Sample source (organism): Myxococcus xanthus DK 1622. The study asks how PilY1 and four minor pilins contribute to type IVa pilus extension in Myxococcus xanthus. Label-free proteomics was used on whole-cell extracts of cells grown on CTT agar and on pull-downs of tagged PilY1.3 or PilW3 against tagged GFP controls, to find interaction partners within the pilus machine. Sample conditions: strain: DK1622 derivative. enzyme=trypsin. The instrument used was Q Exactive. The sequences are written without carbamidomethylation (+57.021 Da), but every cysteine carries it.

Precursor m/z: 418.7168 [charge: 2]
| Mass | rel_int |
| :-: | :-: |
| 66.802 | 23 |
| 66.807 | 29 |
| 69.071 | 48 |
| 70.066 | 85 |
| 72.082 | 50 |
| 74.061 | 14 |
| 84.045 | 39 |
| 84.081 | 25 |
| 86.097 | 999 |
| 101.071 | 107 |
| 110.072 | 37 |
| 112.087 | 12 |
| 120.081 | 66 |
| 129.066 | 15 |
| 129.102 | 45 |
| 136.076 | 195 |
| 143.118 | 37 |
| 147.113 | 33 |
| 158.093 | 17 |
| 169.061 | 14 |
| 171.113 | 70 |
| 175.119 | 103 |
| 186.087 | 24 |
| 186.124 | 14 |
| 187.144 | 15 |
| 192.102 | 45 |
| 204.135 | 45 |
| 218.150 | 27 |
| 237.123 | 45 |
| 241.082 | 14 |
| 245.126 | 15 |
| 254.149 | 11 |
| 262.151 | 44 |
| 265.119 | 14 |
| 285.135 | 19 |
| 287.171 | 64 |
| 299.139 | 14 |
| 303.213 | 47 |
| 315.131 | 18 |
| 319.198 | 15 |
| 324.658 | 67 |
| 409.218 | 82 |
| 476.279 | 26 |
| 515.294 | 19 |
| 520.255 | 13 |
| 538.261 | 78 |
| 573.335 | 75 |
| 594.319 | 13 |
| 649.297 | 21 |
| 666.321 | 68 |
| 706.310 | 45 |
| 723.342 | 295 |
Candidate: IGQEFSR (0.99)
Matched intensity: 66% | Species: Myxococcus xanthus | Observed mass: 835.419 Da | Order taken from the database: none
Annotated peaks: [(84.045, "Imm-E-18"), (86.097, "Imm-L/I"), (101.071, "Imm-Q"), (112.087, "Imm-R-17"), (120.081, "Imm-F"), (143.118, "a2"), (158.093, "y1-17"), (171.113, "b2"), (175.119, "y1"), (186.087, "internal GQ"), (245.126, "y2-17"), (262.151, "y2"), (315.131, "internal GQE"), (324.658, "y5-18^2"), (409.218, "y3"), (520.255, "y4-18"), (538.261, "y4"), (649.297, "y5-17"), (666.321, "y5"), (706.310, "y6-17"), (723.342, "y6")]